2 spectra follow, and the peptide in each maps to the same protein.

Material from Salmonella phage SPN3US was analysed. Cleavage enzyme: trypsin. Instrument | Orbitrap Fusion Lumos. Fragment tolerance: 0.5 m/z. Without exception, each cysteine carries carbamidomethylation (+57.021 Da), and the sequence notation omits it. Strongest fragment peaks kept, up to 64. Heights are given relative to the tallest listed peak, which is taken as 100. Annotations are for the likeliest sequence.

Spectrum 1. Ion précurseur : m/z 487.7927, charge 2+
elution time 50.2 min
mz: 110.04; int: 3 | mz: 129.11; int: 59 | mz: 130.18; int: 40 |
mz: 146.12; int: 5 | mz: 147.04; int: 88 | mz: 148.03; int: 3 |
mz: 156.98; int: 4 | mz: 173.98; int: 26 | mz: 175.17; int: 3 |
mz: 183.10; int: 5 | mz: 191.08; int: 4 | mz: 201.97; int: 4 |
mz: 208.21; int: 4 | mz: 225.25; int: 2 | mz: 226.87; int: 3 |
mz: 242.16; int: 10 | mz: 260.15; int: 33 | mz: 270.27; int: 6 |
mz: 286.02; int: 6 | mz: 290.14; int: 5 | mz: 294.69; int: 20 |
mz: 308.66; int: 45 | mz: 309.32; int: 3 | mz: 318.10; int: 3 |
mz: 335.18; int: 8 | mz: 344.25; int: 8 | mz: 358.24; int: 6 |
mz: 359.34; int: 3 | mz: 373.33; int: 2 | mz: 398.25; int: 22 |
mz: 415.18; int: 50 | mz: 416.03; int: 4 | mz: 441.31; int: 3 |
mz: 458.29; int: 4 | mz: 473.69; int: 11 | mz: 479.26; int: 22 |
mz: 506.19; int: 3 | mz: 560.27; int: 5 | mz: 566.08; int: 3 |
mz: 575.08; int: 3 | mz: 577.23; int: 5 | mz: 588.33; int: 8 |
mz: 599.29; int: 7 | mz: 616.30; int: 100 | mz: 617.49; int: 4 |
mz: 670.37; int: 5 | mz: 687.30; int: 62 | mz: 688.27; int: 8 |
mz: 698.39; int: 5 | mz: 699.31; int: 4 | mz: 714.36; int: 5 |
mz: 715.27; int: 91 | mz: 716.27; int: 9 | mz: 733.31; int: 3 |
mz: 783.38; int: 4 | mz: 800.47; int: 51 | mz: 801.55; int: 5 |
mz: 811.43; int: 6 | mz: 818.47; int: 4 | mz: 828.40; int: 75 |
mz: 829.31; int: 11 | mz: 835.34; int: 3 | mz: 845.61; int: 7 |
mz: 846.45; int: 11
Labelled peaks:
147.04: y1+ +K
260.15: y2+ +L
577.23: y4+ +W(diox)V
818.47: y6+ +LQ
270.27: b2+ +RL
398.25: b3+ +Q
616.30: b4+ +W(diox)
308.66: b4++
715.27: b5+ +V
828.40: b6+ +L
560.27: y4-NH3+
599.29: b4-NH3+
698.39: b5-NH3+
811.43: b6-NH3+
129.11: a1+
588.33: a4+
242.16: a2+ or y2-H2O+
617.49: b4+ isotope
716.27: b5+ isotope
829.31: b6+ isotope
Match: RLQW(diox)VLK 90%

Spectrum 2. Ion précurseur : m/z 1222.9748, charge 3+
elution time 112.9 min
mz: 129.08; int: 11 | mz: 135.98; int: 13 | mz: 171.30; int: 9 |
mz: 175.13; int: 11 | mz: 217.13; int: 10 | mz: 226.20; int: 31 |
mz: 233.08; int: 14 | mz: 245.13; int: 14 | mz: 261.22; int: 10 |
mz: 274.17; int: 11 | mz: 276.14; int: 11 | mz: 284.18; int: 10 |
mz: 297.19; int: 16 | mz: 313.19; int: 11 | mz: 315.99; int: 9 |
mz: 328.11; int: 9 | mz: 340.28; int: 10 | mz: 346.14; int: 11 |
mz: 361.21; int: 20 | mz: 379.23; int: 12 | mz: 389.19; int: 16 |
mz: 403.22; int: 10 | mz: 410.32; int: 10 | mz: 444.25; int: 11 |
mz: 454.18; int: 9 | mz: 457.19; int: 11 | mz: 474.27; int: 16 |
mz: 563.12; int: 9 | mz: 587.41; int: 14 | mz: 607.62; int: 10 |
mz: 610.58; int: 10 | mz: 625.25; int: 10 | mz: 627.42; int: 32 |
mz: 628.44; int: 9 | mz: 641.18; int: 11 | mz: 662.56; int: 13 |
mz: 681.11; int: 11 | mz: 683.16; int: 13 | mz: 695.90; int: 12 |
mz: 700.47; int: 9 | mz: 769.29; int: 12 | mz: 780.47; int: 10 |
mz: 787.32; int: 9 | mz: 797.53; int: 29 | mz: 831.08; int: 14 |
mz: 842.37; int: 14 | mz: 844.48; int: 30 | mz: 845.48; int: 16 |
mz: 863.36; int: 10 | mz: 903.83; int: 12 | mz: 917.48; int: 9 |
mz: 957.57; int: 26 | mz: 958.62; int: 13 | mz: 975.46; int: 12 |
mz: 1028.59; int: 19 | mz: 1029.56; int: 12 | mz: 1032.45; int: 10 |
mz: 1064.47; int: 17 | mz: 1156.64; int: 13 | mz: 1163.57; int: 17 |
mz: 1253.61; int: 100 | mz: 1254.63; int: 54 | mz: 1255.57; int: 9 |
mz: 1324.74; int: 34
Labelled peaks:
175.13: y1+ +R
274.17: y2+ +V
361.21: y3+ +S
474.27: y4+ +L
587.41: y5+ +L
700.47: y6+ +L
787.32: y7+ +S
844.48: y8+ +G
957.57: y9+ +L
1028.59: y10+ +A
1156.64: y12+ +GA
1253.61: y13+ +P
627.42: y13++
1324.74: y14+ +A
261.22: b2+ +LF
389.19: b3+ +Q
797.53: b7+
1064.47: b10+ +PGI
1163.57: b11+ +V
457.19: y4-NH3+
233.08: a2+
135.98: imm Y
845.48: y8+ isotope
958.62: y9+ isotope
1029.56: y10+ isotope
1254.63: y13+ isotope
Match: LFQLSAHPGIVQEGYDETDEIAPGAALGSLLLSVR 99%

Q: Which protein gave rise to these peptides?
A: Putative major capsid protein (SPN3US_0075, G5DEG8).

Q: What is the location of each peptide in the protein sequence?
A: LFQLSAHPGIVQEGYDETDEIAPGAALGSLLLSVR (269-303), RLQWVLK (652-658).

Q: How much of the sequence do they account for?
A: 42 of 766 residues (5%).